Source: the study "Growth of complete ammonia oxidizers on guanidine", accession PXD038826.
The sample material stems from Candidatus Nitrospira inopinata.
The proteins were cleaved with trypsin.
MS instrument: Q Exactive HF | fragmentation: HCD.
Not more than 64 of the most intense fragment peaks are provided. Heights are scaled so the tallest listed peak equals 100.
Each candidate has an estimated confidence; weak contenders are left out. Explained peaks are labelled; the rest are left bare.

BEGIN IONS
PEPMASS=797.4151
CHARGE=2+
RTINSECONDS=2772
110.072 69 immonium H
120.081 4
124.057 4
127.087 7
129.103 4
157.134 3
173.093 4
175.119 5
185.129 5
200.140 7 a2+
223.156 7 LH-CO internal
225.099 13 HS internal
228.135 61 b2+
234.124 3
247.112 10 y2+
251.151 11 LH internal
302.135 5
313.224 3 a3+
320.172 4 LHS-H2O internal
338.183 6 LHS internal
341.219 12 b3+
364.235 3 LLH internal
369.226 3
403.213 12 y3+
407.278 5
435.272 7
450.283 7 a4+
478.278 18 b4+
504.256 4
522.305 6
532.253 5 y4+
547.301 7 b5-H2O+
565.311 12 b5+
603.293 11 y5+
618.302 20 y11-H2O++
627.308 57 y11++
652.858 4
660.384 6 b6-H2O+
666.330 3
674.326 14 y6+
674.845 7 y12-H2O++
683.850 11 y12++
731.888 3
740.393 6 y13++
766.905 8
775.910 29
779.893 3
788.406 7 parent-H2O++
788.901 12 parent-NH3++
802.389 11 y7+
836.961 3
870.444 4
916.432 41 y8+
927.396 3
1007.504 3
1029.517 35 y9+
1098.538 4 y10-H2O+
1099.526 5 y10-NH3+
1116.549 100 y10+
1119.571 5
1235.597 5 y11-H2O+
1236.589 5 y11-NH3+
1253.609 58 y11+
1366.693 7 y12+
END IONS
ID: (+43.01)-ALLHSINQAAERPM (90%)
Chemical formula: C67H112N22O21S; Monoisotopic mass: 1592.8093 Da; Precursor error: +4.0 ppm; Bond coverage: 12 of 13; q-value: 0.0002; Organism: Candidatus Nitrospira; Residues whose order the peaks leave open: P13-M14